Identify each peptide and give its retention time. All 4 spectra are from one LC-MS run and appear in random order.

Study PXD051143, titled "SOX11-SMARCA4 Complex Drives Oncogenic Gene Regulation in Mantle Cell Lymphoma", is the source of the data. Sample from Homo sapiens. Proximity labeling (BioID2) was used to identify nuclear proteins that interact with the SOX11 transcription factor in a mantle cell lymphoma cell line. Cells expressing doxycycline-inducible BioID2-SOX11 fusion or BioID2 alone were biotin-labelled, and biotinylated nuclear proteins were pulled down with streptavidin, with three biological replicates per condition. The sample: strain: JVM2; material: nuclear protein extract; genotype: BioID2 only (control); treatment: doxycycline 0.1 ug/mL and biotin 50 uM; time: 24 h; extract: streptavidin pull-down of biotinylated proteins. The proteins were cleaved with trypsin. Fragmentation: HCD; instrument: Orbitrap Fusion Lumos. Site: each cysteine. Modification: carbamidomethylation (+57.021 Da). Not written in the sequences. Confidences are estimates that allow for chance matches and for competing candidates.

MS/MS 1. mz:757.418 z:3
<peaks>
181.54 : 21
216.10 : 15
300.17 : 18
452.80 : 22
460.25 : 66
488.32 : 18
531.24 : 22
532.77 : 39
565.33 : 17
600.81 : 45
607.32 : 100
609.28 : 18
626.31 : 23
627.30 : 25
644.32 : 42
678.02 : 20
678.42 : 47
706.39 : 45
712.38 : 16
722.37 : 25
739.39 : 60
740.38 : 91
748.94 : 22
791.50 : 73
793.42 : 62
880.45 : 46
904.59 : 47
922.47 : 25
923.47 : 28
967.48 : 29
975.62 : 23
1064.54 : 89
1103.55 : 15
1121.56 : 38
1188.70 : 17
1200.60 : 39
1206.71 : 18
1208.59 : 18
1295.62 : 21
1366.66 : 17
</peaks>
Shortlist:
1) LPGSPLILIASSGPSSSVFPTSR: very high
Assignments: 460.25 is y4 | 607.32 is y5 | 706.39 is y6 | 793.42 is y7 | 880.45 is y8 | 967.48 is y9 | 1064.54 is y10 | 532.77 is y10^2 | 1121.56 is y11 | 1208.59 is y12 | 1295.62 is y13 | 1366.66 is y14 | 740.38 is y15^2 | 565.33 is b6 | 678.42 is b7 | 791.50 is b8 | 904.59 is b9 | 975.62 is b10 | 1206.71 is b13 | 1103.55 is y11-H2O | 1188.70 is b13-H2O
tR = 83.1 min

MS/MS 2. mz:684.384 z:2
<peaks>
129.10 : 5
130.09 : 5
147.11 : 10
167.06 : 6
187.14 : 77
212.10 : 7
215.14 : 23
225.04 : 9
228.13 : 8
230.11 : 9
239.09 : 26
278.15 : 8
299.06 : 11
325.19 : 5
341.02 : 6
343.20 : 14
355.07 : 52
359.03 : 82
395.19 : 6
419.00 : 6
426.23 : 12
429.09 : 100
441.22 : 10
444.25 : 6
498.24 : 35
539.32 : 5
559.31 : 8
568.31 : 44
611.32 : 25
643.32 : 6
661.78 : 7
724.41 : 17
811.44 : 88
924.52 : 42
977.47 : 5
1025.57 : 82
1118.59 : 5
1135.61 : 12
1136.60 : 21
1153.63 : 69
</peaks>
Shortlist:
1) TLQTISLLGYMK: very high
Assignments: 147.11 is y1 | 278.15 is y2 | 441.22 is y3 | 498.24 is y4 | 611.32 is y5 | 724.41 is y6 | 811.44 is y7 | 924.52 is y8 | 1025.57 is y9 | 1153.63 is y10 | 215.14 is b2 | 343.20 is b3 | 444.25 is b4 | 129.10 is y1-H2O | 130.09 is y1-NH3 | 1135.61 is y10-H2O | 1136.60 is y10-NH3 | 568.31 is y10-H2O^2 | 325.19 is b3-H2O | 426.23 is b4-H2O | 539.32 is b5-H2O | 187.14 is a2 | 212.10 is int QT-H2O | 230.11 is int QT
tR = 68.8 min

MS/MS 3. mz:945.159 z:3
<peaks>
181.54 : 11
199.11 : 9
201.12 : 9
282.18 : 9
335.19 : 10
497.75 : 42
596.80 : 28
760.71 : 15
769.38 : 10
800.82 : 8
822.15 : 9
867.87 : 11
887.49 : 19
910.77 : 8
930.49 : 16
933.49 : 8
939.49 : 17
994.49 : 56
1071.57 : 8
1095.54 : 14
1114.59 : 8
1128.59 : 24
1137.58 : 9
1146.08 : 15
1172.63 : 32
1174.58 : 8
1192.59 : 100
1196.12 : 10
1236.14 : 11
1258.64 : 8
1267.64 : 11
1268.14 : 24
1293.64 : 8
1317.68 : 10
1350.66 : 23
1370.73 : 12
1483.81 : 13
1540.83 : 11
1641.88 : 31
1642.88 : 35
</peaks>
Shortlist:
1) LSVGSVTSRPSTPTLGTPTPQTM[+15.9949]SVSTK: very high
Assignments: 335.19 is y3 | 769.38 is y7 | 994.49 is y9 | 497.75 is y9^2 | 1095.54 is y10 | 1192.59 is y11 | 596.80 is y11^2 | 1293.64 is y12 | 1350.66 is y13 | 1146.08 is y22^2 | 1267.64 is y25^2 | 201.12 is b2 | 887.49 is b9 | 1071.57 is b11 | 1172.63 is b12 | 1370.73 is b14 | 1483.81 is b15 | 1540.83 is b16 | 1641.88 is b17 | 930.49 is y9-CH4SO | 1128.59 is y11-CH4SO | 1174.58 is y11-H2O | 1258.64 is y25-H2O^2 | 282.18 is b3-H2O | 939.49 is p-NH3^3 | 199.11 is int TP | 1268.14 is y25^2 13C | 1642.88 is b17 13C
tR = 32.8 min

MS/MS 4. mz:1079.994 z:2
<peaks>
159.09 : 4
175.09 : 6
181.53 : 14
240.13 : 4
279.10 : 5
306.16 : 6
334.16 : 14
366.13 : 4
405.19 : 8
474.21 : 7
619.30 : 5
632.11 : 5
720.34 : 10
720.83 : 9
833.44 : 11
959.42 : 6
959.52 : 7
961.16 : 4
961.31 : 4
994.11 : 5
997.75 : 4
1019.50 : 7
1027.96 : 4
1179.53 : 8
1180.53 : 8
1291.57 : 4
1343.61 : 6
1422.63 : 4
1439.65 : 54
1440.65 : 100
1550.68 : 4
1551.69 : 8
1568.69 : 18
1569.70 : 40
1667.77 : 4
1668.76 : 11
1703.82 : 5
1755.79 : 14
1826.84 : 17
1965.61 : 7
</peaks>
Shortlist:
1) FWASVEPYCADITSEEVR: very high
Assignments: 619.30 is y5 | 833.44 is y7 | 1019.50 is y9 | 1179.53 is y10 | 1568.69 is y13 | 1667.77 is y14 | 334.16 is b2 | 405.19 is b3 | 720.34 is b6 | 1422.63 is y12-NH3 | 1550.68 is y13-H2O | 474.21 is b4-H2O | 306.16 is a2 | 159.09 is immonium W | 1180.53 is y10 13C
tR = 59.8 min